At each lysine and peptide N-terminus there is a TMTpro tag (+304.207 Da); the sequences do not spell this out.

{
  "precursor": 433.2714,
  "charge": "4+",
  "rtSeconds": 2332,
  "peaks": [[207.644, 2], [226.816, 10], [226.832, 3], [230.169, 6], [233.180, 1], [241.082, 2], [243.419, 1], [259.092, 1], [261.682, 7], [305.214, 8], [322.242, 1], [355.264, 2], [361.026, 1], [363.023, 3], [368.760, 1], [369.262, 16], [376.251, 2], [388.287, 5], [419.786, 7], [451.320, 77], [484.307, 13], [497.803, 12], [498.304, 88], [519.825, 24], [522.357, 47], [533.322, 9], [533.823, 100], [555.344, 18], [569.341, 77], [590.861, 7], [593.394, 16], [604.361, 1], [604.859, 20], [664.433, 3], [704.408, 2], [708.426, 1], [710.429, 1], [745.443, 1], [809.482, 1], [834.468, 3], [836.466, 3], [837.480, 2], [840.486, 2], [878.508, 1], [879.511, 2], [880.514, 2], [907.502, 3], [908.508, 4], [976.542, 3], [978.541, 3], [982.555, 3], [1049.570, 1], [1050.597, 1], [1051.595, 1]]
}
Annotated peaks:
* 533.823 = b4^2
* 498.304 = b3^2
* 451.320 = y1
* 569.341 = b5^2
* 522.357 = y2
* 604.859 = b6^2
* 369.262 = b1^2
* 593.394 = y3
* 305.214 = cleaved tag
* 261.682 = y2^2
* 664.433 = y4
* 241.082 = internal EE-H2O
* 259.092 = internal EE
Proposed peptide: KEEAAAAK (99%)
Theoretical neutral mass: 1729.0556 Da
Precursor mass error: +0.5 ppm
Intensity explained: 73%
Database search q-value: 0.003
Neutral mass: 1729.056 Da
Residues whose order the peaks leave open: none

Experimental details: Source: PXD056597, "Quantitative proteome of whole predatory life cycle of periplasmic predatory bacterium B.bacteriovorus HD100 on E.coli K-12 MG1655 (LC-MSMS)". Sample: Bdellovibrio bacteriovorus HD100. Sample conditions: strain: HD100 and K-12 MG1655; material: cell pellet; genotype: wild type; medium: Ca/HEPES buffer. The enzyme used for digestion was trypsin. Instrument for these spectra: Orbitrap Fusion Lumos.